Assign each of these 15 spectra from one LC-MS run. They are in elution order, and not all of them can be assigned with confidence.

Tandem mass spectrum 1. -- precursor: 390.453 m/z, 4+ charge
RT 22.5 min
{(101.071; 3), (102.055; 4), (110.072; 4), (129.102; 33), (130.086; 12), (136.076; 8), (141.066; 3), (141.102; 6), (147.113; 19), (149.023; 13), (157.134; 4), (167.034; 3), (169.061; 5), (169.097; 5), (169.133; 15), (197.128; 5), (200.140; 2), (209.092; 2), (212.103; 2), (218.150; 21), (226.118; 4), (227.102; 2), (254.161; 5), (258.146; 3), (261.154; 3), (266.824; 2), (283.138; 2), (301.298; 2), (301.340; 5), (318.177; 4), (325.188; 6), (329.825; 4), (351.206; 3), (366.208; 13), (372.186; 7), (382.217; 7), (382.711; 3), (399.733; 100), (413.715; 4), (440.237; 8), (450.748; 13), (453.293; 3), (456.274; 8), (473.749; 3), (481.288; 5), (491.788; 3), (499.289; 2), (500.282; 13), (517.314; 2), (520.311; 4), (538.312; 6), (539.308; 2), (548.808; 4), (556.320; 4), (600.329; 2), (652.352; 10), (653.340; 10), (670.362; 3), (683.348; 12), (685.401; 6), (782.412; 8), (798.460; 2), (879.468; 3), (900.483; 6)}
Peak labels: imm(Q) at 101.071, imm(E) at 102.055, y1-H2O at 129.102, y1-NH3 at 130.086, y1 at 147.113, y2-NH3 at 258.146, y3-H2O at 372.186, b7^2+ at 413.715, b5 at 600.329
Peptide call: RMSPKPELTEDQK
Estimated confidence: 0.90
Formula: C65H111N19O23S; Backbone bonds with an ion: 3 of 12; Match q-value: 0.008; Protein match: Centrin-2 (Cetn2, Q9R1K9)

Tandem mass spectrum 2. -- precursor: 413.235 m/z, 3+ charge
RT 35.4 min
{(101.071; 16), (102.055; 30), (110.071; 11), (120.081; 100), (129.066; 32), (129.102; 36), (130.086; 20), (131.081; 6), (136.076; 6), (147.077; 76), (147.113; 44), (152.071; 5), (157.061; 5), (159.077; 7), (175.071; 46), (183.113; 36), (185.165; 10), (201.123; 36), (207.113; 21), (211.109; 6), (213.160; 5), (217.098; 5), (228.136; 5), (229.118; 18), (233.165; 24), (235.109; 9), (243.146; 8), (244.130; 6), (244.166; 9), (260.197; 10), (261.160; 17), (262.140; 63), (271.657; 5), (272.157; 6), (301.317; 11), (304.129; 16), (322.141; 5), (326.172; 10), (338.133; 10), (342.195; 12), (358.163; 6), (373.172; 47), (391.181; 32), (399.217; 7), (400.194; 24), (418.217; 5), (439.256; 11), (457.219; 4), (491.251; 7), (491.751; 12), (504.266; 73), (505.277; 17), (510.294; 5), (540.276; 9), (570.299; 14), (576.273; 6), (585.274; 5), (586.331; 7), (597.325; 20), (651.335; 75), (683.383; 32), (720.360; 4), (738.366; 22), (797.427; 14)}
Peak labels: imm(E) at 102.055, y1-H2O at 129.102, y1-NH3 at 130.086, y1 at 147.113, a2 at 201.123, b2-H2O at 211.109, b2 at 229.118, y6^2+ at 342.195, y7^2+ at 399.217, y5 at 586.331, y6 at 683.383, y7 at 797.427
Peptide call: VEVLNPPREGK
Estimated confidence: 0.99
Formula: C54H92N16O17; Backbone bonds with an ion: 5 of 10; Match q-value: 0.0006; Protein match: Ubiquitin-like domain-containing CTD phosphatase 1 (Ublcp1, Q8BGR9)
Probable second peptide in the scan: SSFLEDK, charge 2, m/z 413.20; its peaks: b2 at 175.071, y2 at 262.140, b3 at 322.141, y3 at 391.181, y4 at 504.266, y5 at 651.335, y6 at 738.366

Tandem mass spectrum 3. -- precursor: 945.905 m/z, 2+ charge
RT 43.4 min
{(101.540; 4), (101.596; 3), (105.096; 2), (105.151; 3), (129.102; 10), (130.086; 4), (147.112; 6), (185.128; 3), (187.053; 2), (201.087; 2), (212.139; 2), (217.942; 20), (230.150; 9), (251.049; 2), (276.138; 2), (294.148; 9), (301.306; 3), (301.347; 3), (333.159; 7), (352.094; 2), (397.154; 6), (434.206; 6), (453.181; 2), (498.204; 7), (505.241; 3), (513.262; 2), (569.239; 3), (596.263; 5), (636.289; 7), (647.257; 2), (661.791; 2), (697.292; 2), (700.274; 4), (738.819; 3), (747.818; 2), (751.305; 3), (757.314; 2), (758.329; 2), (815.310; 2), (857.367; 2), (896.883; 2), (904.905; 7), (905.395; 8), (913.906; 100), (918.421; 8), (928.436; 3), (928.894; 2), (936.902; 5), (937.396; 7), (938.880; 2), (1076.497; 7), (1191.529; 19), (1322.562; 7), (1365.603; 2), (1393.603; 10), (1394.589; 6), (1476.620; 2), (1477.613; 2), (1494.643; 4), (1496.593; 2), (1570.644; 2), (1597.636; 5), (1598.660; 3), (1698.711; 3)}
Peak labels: y1-H2O at 129.102, y1-NH3 at 130.086, y1 at 147.112, b2 at 185.128, y2-CH4SO at 230.150, y2-H2O at 276.138, y2 at 294.148, y3-CH4SO at 333.159, y3 at 397.154, y4-CH4SO at 434.206, y4 at 498.204, y5-CH4SO at 505.241, b5 at 513.262, y5 at 569.239, b10^2+ at 596.263, b11^2+ at 661.791, y6 at 700.274, b13-H2O^2+ at 738.819, b13^2+ at 747.818, y7-CH4SO at 751.305, y7 at 815.310, precursor-CH4SO^2+ at 913.906, precursor-H2O^2+ at 936.902, precursor-NH3^2+ at 937.396, b9 at 1076.497, b10 at 1191.529, b11 at 1322.562, a12 at 1365.603, b12 at 1393.603, b13-H2O at 1476.620, b13-NH3 at 1477.613, b13 at 1494.643, b14 at 1597.636
Peptide call: LAEQAERYDDMATCM[Oxidation]K
Estimated confidence: 0.99
Formula: C76H123N21O29S3; Backbone bonds with an ion: 9 of 15; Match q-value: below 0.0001; Protein match: 14-3-3 protein theta (Ywhaq, P68254)

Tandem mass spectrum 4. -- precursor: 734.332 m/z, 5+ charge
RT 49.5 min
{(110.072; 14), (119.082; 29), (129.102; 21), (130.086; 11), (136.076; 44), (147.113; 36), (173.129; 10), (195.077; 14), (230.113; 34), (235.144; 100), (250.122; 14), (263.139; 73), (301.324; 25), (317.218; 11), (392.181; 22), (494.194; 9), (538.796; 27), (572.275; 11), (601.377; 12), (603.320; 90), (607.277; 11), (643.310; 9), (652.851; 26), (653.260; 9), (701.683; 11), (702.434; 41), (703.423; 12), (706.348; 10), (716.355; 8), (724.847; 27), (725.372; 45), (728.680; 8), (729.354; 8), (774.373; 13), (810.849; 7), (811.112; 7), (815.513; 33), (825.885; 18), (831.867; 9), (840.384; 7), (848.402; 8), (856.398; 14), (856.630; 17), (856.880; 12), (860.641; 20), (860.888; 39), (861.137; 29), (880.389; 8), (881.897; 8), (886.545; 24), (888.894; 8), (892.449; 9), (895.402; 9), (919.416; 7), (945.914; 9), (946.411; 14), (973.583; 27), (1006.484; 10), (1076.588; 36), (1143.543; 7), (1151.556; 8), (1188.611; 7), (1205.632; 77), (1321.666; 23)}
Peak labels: imm(H) at 110.072, y1-H2O at 129.102, y1-NH3 at 130.086, imm(Y) at 136.076, y1 at 147.113, b2 at 230.113, y2 at 250.122, y4 at 494.194, y10^2+ at 572.275, y5 at 607.277, y12^2+ at 643.310, y6 at 706.348, y13^2+ at 724.847, y14^2+ at 774.373, y15^2+ at 825.885, y8 at 892.449, y9 at 1006.484, y10 at 1143.543
Peptide call: TQSIYDDKNHRESNSNQCVYAAHNSVVIDECK
Estimated confidence: 0.90
Formula: C151H235N47O56S2; Backbone bonds with an ion: 13 of 31; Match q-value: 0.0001
Probable second peptide in the scan: YVECSALTQRGLK, charge 2, m/z 734.38; its peaks: b2 at 263.139, y3 at 317.218, b3 at 392.181, y5 at 601.377, b6 at 653.260, y7 at 815.513, y8 at 886.545, y9 at 973.583, y10 at 1076.588, b10 at 1151.556, y11 at 1205.632

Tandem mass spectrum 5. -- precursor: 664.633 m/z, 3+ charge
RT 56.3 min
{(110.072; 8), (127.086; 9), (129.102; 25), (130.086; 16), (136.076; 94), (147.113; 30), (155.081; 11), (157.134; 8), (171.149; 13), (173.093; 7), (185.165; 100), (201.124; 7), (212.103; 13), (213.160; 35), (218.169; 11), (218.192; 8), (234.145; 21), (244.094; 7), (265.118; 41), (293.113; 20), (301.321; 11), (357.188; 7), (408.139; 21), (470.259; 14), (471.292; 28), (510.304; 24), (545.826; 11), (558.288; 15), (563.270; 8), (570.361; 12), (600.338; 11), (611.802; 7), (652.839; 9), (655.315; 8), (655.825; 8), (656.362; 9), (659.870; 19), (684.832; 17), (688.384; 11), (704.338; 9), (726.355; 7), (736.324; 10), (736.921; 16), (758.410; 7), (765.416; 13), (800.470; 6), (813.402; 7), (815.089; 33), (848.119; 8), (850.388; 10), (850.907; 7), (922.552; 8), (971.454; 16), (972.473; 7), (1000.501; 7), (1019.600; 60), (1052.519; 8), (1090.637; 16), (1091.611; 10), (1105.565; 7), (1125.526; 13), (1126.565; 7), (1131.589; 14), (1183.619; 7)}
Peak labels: imm(H) at 110.072, y1-H2O at 129.102, y1-NH3 at 130.086, imm(Y) at 136.076, y1 at 147.113, a2 at 265.118, b2 at 293.113, b3 at 408.139, y4 at 471.292, y5 at 570.361, y12^2+ at 684.832, y15^2+ at 850.388
Peptide call: YEDICPSTHNM[Oxidation]DVPNIK
Estimated confidence: 0.90
Formula: C84H130N22O30S2; Backbone bonds with an ion: 6 of 16; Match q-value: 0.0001

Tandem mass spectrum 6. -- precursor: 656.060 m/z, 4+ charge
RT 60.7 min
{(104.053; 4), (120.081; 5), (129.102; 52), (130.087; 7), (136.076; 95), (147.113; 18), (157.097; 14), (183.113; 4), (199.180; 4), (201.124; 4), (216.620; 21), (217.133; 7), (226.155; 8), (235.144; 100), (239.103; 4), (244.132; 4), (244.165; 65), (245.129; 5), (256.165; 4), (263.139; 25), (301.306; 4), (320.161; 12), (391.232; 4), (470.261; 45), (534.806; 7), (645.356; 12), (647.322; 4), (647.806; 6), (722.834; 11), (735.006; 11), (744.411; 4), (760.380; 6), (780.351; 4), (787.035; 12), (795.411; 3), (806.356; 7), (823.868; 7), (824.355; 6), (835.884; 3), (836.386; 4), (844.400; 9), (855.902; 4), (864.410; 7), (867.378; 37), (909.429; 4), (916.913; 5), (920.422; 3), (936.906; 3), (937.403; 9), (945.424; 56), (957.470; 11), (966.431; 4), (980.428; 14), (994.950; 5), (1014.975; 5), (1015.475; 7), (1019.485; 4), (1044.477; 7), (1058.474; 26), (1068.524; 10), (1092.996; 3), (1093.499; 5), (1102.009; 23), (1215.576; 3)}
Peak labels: imm(F) at 120.081, y1-H2O at 129.102, y1-NH3 at 130.087, imm(Y) at 136.076, y1 at 147.113, internal VG at 157.097, y2-H2O at 226.155, a2 at 235.144, y2 at 244.165, b2-H2O at 245.129, internal VGV at 256.165, b2 at 263.139, b3 at 320.161, y4 at 470.261, b13-NH3^2+ at 647.806, y19^3+ at 735.006, y21^3+ at 787.035, y14-NH3^2+ at 855.902, y14^2+ at 864.410, y17^2+ at 1014.975, y8-H2O at 1015.475, y19-H2O^2+ at 1092.996, y19-NH3^2+ at 1093.499, y19^2+ at 1102.009
Peptide call: YVGVSSDSVGGFRYNERYDPEPK
Estimated confidence: 0.99
Formula: C116H169N31O39; Backbone bonds with an ion: 8 of 22; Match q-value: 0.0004; Protein match: Clathrin interactor 1 (Clint1, Q99KN9)

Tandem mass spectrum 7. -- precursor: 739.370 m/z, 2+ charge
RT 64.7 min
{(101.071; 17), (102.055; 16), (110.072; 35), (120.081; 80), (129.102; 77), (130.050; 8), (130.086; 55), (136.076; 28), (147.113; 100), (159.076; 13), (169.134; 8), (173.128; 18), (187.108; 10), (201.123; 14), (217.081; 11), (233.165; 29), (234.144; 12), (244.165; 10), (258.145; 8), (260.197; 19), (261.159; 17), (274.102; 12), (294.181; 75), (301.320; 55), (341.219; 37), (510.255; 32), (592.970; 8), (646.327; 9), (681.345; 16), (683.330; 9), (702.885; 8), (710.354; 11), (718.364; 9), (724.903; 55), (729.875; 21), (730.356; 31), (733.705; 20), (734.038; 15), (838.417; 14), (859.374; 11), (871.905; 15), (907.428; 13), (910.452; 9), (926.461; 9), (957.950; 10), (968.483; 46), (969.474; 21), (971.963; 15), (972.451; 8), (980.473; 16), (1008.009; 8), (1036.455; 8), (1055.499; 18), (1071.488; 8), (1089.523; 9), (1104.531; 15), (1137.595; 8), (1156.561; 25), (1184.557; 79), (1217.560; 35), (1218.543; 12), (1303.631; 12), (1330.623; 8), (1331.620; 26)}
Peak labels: imm(E) at 102.055, imm(F) at 120.081, y1-H2O at 129.102, y1-NH3 at 130.086, y1 at 147.113, internal SE at 217.081, a2 at 233.165, b2 at 261.159, y2 at 294.181, y4 at 510.255, precursor-H2O^2+ at 730.356, y7 at 859.374, b8 at 968.483, b9 at 1055.499, a10 at 1156.561, b10 at 1184.557, y10 at 1217.560, a11 at 1303.631, b11 at 1331.620
Peptide call: LFTTRSFDSEFK
Estimated confidence: 0.99
Formula: C68H100N16O21; Backbone bonds with an ion: 6 of 11; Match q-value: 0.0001; Protein match: Cytoplasmic dynein 1 heavy chain 1 (Dync1h1, Q9JHU4)

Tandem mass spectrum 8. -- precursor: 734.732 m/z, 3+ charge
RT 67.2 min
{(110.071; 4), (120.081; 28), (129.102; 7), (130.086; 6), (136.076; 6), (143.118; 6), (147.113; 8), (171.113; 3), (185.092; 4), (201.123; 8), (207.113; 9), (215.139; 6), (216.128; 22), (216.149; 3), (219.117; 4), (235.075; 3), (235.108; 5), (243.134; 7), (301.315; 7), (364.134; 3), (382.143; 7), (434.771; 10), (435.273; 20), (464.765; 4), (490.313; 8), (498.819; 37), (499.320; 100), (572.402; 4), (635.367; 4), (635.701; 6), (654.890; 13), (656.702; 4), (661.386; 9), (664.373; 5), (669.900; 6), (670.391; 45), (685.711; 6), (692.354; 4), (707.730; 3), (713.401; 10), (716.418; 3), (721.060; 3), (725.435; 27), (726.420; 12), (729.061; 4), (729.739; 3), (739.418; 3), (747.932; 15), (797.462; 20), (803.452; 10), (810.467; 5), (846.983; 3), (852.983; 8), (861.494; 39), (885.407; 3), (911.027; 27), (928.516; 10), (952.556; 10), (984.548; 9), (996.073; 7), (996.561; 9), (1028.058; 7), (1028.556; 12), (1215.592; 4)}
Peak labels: imm(F) at 120.081, y1-H2O at 129.102, y1-NH3 at 130.086, y1 at 147.113, a2 at 207.113, b2 at 235.108, b3-H2O at 364.134, b3 at 382.143, y11^2+ at 654.890, y16^3+ at 656.702, y17^3+ at 685.711, precursor-CH4SO^3+ at 713.401, precursor-NH3^3+ at 729.061, y12-NH3^2+ at 739.418, y12^2+ at 747.932, y13^2+ at 797.462, y14-NH3^2+ at 852.983, y14^2+ at 861.494, y15^2+ at 911.027, y16^2+ at 984.548, y17^2+ at 1028.058, y17^2+ M+1 at 1028.556
Peptide call: FSM[Oxidation]VQVWPVRQVRPVTEK
Estimated confidence: 0.90
Formula: C100H160N28O26S; Backbone bonds with an ion: 8 of 17; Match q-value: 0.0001; Protein match: V-type proton ATPase catalytic subunit A (Atp6v1a, P50516)

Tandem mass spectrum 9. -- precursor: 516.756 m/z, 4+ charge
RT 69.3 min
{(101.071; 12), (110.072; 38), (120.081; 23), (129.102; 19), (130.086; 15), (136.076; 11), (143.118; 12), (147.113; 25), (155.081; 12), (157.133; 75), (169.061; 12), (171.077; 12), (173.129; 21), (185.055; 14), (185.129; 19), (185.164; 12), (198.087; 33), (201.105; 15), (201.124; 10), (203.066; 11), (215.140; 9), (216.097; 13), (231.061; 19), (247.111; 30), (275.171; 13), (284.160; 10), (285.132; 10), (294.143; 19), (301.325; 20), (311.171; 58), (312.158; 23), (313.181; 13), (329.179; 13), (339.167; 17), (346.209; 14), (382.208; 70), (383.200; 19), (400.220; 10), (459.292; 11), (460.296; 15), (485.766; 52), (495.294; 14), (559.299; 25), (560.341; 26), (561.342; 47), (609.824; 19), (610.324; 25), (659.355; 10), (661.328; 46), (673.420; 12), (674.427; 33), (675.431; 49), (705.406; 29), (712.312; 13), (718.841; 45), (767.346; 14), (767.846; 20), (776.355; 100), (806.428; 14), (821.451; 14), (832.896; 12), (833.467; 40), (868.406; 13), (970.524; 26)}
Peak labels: a1 at 101.071, imm(H) at 110.072, imm(F) at 120.081, y1-H2O at 129.102, y1-NH3 at 130.086, y1 at 147.113, internal IA-CO at 157.133, internal SI-CO at 173.129, internal IA at 185.129, b2-H2O at 198.087, internal SI at 201.124, internal DD-CO at 203.066, b2 at 216.097, internal DD at 231.061, internal FH at 285.132, b3-H2O at 311.171, b3-NH3 at 312.158, b3 at 329.179, b4-H2O at 382.208, b4 at 400.220, y8^2+ at 485.766, b5-H2O at 495.294, y9^2+ at 559.299, y10^2+ at 609.824, b6-H2O at 610.324, y11^2+ at 661.328, y6 at 705.406, y12^2+ at 718.841, y13-H2O^2+ at 767.346, y13-NH3^2+ at 767.846, y13^2+ at 776.355, y14^2+ at 832.896, y7 at 833.467, y8 at 970.524
Peptide call: QSIAIDDCTFHQCVRLSK
Estimated confidence: 0.99
Formula: C87H142N26O28S2; Backbone bonds with an ion: 12 of 17; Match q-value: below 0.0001; Protein match: AP-2 complex subunit mu (Ap2m1, P84091)
Probable second peptide in the scan: EGGLLTLAGAK, charge 2, m/z 515.30; its peaks: y3 at 275.171, y4 at 346.209, y5 at 459.292, y6 at 560.341, y7 at 673.420

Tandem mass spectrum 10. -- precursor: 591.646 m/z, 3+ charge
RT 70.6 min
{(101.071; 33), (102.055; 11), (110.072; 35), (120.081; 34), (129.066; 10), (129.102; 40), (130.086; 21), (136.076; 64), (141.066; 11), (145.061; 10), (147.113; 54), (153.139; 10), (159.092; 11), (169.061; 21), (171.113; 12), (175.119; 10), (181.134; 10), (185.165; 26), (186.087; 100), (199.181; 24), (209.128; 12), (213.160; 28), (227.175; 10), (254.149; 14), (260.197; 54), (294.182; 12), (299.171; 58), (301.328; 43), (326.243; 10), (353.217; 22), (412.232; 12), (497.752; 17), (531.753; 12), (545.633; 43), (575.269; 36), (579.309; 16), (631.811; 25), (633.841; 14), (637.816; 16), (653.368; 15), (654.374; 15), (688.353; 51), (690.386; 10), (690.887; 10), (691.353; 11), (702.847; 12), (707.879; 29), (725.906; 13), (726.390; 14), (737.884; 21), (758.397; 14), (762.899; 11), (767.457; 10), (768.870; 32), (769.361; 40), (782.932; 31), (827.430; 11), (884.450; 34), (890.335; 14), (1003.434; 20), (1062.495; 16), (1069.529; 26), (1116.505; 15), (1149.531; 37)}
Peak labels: imm(E) at 102.055, y1-H2O at 129.102, y1-NH3 at 130.086, y1 at 147.113, b2-NH3 at 169.061, b2 at 186.087, y2 at 260.197, b3 at 299.171, internal LVL at 326.243, y10^2+ at 531.753, y11^2+ at 575.269, y12^2+ at 631.811, y13^2+ at 688.353, y6 at 691.353, y14^2+ at 737.884, y10 at 1062.495, y11 at 1149.531
Peptide call: ANLVLLSGANEGRCDLK
Estimated confidence: 0.90
Formula: C74H129N23O25S; Backbone bonds with an ion: 9 of 16; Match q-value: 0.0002; Protein match: Nardilysin (Nrdc, Q8BHG1)
Probable second peptide in the scan: IGQGTFGEVFK, charge 2, m/z 591.81; its peaks: b2 at 171.113, y2 at 294.182, y5 at 579.309, y7 at 827.430, y8 at 884.450, y10 at 1069.529

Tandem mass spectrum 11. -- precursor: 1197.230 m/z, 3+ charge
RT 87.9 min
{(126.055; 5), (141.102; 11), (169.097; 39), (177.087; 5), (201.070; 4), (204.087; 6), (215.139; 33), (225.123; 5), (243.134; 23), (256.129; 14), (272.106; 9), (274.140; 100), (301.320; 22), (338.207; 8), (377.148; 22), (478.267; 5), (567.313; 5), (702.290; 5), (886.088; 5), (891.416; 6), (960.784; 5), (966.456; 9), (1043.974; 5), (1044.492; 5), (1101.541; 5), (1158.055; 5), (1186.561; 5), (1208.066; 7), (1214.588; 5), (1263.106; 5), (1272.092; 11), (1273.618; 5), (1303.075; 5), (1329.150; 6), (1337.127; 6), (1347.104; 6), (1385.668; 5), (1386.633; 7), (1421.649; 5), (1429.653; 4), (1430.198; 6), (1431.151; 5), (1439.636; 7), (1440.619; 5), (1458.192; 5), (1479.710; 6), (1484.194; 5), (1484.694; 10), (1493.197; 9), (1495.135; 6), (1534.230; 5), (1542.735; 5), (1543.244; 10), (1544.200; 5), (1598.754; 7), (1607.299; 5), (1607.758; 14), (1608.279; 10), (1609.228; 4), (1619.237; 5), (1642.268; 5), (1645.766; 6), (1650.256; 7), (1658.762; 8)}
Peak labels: internal PA-CO at 141.102, internal PA at 169.097, y2 at 177.087, internal CP at 201.070, a2 at 215.139, b2-H2O at 225.123, b2 at 243.134, y3-H2O at 256.129, internal CPA at 272.106, y3 at 274.140, b3-H2O at 338.207, y4 at 377.148, b6-H2O at 567.313, b20^2+ at 1043.974, b23^2+ at 1214.588, b24-H2O^2+ at 1263.106, b24^2+ at 1272.092, b26^2+ at 1385.668, y27-H2O^2+ at 1386.633, b29-H2O^2+ at 1484.194, b29-NH3^2+ at 1484.694, b29^2+ at 1493.197, b30-NH3^2+ at 1534.230, b30^2+ at 1542.735, b30^2+ M+1 at 1543.244, b31-NH3^2+ at 1598.754, y32-NH3^2+ at 1609.228, b32-NH3^2+ at 1650.256, b32^2+ at 1658.762
Peptide call: EILGTAQSVGCNVDGRHPHDIIDDINSGAVECPAS
Estimated confidence: 0.90
Formula: C148H237N45O55S2; Backbone bonds with an ion: 10 of 34; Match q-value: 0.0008; Protein match: Large ribosomal subunit protein uL11 (Rpl12, P35979)

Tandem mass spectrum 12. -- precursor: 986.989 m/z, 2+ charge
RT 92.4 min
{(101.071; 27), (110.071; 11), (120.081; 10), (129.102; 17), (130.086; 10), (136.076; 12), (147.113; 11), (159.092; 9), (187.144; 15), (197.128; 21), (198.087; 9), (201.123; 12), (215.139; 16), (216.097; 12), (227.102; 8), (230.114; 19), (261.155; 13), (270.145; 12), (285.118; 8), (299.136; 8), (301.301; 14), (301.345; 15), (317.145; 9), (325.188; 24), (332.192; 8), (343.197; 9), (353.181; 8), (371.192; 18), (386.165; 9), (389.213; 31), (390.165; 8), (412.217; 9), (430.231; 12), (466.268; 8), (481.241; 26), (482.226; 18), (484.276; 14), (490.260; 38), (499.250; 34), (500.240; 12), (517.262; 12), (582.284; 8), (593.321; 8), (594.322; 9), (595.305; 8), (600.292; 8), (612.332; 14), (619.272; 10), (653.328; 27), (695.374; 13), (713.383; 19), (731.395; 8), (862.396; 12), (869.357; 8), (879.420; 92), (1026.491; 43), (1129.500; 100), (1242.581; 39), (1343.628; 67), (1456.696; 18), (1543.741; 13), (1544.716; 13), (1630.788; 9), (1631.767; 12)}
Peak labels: imm(Q) at 101.071, imm(F) at 120.081, y1-H2O at 129.102, y1-NH3 at 130.086, imm(Y) at 136.076, y1 at 147.113, a2 at 187.144, b2-H2O at 197.128, internal QS-H2O at 198.087, internal SL at 201.123, b2 at 215.139, internal QS at 216.097, internal PE at 227.102, internal TQ at 230.114, y2 at 261.155, internal TQS-H2O at 299.136, internal TQS at 317.145, b3-H2O at 325.188, y3 at 332.192, b3 at 343.197, y4 at 389.213, internal PEY at 390.165, b4-H2O at 412.217, b4 at 430.231, y5 at 490.260, b5-H2O at 499.250, b5-NH3 at 500.240, b5 at 517.262, b6-H2O at 612.332, internal PEYTGA at 619.272, y6 at 653.328, b7-H2O at 713.383, b7 at 731.395, y8-NH3 at 862.396, y8 at 879.420, y9 at 1026.491, y10 at 1129.500, y11 at 1242.581, y12 at 1343.628, y13 at 1456.696, y14 at 1543.741, y15 at 1630.788
Peptide call: ITQSSLTICFPEYTGANK
Estimated confidence: 0.99
Formula: C87H137N21O29S; Backbone bonds with an ion: 15 of 17; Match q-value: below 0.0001; Protein match: Guanine nucleotide-binding protein G(i) subunit alpha-2 (Gnai2, P08752)

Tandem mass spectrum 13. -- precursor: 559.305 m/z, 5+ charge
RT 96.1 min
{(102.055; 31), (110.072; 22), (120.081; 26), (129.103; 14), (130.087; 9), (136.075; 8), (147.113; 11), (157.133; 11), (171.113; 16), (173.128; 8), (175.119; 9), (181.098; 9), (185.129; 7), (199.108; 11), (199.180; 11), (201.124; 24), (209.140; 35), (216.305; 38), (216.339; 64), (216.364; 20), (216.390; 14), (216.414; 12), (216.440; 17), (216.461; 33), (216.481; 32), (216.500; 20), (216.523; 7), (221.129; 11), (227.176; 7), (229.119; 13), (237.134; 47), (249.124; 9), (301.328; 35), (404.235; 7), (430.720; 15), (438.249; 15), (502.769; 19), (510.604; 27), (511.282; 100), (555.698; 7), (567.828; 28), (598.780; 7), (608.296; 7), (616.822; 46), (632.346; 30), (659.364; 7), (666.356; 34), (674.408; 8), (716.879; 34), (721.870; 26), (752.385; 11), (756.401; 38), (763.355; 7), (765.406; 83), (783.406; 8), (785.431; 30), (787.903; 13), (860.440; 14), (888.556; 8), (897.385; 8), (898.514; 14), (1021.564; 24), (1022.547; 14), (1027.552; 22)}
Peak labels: imm(E) at 102.055, imm(H) at 110.072, imm(F) at 120.081, imm(Y) at 136.075, internal AV at 171.113, internal TV-CO at 173.128, y1 at 175.119, internal PT-H2O at 181.098, internal PT at 199.108, internal TV at 201.124, a2 at 209.140, internal DL at 229.119, b2 at 237.134, b7^2+ at 404.235, y7^2+ at 438.249, y8^2+ at 502.769, y13^3+ at 510.604, b9^2+ at 511.282, precursor-H2O^5+ at 555.698, b10^2+ at 567.828, y10^2+ at 616.822, b11^2+ at 632.346, y11^2+ at 666.356, y12^2+ at 716.879, y13-H2O^2+ at 756.401, y13^2+ at 765.406, b9 at 1021.564
Peptide call: HVPRAVFVDLEPTVIDEIRNGPYR
Estimated confidence: 0.90
Formula: C126H198N36O36; Backbone bonds with an ion: 11 of 23; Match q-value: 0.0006; Protein match: Tubulin alpha-4A chain (Tuba4a, P68368)

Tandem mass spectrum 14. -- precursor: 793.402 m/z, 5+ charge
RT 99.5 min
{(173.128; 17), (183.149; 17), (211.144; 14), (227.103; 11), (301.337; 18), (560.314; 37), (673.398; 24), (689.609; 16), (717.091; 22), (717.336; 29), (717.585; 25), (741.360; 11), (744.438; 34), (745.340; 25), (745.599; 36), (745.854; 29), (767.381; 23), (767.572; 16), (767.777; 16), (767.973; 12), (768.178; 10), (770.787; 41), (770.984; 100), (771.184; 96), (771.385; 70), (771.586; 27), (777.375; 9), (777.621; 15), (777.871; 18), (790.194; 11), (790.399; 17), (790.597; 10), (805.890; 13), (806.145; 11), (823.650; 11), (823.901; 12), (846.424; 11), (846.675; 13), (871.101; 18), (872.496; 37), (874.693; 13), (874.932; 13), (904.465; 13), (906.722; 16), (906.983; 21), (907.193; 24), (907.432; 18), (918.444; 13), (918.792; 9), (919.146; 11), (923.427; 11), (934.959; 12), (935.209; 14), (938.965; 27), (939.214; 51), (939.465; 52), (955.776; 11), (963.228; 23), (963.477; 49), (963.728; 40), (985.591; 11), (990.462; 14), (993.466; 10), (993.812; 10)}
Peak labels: a2 at 183.149, b2 at 211.144, y5 at 560.314, y6 at 673.398, b13^2+ at 741.360, y7 at 744.438, y33^5+ at 770.787, y33^5+ M+1 at 770.984, y33^5+ M+2 at 771.184, y33^5+ M+3 at 771.385, y22^3+ at 871.101, y8 at 872.496, y16-NH3^2+ at 918.444, y9 at 985.591, b25^3+ at 993.466
Peptide call: LPEELGRDQNTVETLQRMHTTFEHDIQALGTQVR
Estimated confidence: 0.60
Lower-ranked matches: anything else - 0.40

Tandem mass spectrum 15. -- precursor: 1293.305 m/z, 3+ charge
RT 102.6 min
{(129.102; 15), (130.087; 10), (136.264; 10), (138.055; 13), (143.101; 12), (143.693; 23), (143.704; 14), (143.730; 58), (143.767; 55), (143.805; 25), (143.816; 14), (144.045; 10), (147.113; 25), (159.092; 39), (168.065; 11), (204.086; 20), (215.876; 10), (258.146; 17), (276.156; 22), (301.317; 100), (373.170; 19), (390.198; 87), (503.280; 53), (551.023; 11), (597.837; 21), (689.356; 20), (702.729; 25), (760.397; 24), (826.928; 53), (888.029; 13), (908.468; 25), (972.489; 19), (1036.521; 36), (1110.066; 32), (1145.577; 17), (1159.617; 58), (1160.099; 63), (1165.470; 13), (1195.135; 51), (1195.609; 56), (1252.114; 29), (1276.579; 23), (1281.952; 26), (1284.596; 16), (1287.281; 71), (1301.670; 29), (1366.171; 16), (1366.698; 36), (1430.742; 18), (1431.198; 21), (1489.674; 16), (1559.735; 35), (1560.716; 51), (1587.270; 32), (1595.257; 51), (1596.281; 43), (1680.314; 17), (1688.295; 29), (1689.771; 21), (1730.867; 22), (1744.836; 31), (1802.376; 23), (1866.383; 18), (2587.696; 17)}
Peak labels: y1-H2O at 129.102, y1-NH3 at 130.087, y1 at 147.113, imm(W) at 159.092, y2-H2O at 258.146, y2 at 276.156, y3-NH3 at 373.170, y3 at 390.198, y4 at 503.280, b11^2+ at 597.837, y5 at 689.356, y6 at 760.397, b15^2+ at 826.928, b16^2+ at 908.468, b17^2+ at 972.489, b18^2+ at 1036.521, b19^2+ at 1110.066, b20^2+ at 1159.617, b21^2+ at 1195.135, b22^2+ at 1252.114, y10 at 1276.579, precursor-H2O^3+ at 1287.281, b23^2+ at 1301.670, b24^2+ at 1366.171, b25^2+ at 1430.742, y12 at 1489.674, b27^2+ at 1559.735, y13 at 1560.716, b28^2+ at 1595.257, b29^2+ at 1688.295, b30^2+ at 1744.836, b32^2+ at 1866.383
Peptide call: QLAAARGQRLEESLEYQQFVANVEEEEAWINEK
Estimated confidence: 0.99
Formula: C169H261N47O58; Backbone bonds with an ion: 18 of 32; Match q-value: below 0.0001; Protein match: Spectrin alpha chain, non-erythrocytic 1 (Sptan1, P16546)

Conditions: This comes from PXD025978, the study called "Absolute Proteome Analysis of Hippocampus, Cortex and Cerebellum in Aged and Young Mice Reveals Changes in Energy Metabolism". Organism(s): Mus musculus. Sample details: strain: C57BL/10J; extract: SDS lysate, MED FASP LysC and trypsin digest. Cleavage enzyme: trypsin. Data were collected with HCD fragmentation on Q Exactive HF.